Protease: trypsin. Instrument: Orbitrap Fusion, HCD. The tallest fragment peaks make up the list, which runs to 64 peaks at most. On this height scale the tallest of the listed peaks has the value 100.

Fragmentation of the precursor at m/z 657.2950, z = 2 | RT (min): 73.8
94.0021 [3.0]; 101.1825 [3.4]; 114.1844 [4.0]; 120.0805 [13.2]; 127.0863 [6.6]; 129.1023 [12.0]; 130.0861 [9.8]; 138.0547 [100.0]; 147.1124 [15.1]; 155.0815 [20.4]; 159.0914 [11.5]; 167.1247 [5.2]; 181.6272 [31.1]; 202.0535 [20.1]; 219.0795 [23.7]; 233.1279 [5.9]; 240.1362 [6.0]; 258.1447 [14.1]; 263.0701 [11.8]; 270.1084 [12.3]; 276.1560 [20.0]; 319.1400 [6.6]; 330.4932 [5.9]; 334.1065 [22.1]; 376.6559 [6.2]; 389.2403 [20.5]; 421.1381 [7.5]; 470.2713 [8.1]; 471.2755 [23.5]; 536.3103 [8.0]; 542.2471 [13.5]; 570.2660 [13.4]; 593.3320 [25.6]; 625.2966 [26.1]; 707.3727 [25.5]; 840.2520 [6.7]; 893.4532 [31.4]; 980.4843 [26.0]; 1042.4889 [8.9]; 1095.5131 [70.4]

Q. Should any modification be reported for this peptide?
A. Yes, it is modified: oxidation on M2.

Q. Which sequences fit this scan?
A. AM(+15.99)DSWNGFLEK, 99%

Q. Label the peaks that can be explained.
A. {"imm(F)": 120.0805, "y1-H2O": 129.1023, "y1-NH3": 130.0861, "y1": 147.1124, "b2-CH4SO": 155.0815, "imm(W)": 159.0914, "b2": 219.0795, "y2-H2O": 258.1447, "internal M(+15.99)D": 263.0701, "b3-CH4SO": 270.1084, "y2": 276.1560, "internal NGF": 319.1400, "b3": 334.1065, "y3": 389.2403, "b4": 421.1381, "y4": 536.3103, "y5": 593.3320, "prec-CH4SO 2+": 625.2966, "y6": 707.3727, "y7": 893.4532, "y8": 980.4843, "y9": 1095.5131}

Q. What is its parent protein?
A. Nucleusenvelope protein (At2g43630, Q8VYY8), residues 209 to 219; number of other genes with the same peptide: 2.

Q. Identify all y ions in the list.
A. y1, y2, y3, y4, y5, y6, y7, y8 and y9.

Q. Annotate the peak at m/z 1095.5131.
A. That's y9 at m/z 1095.5131, in other words the last 9 residues (DSWNGFLEK), charge 1+.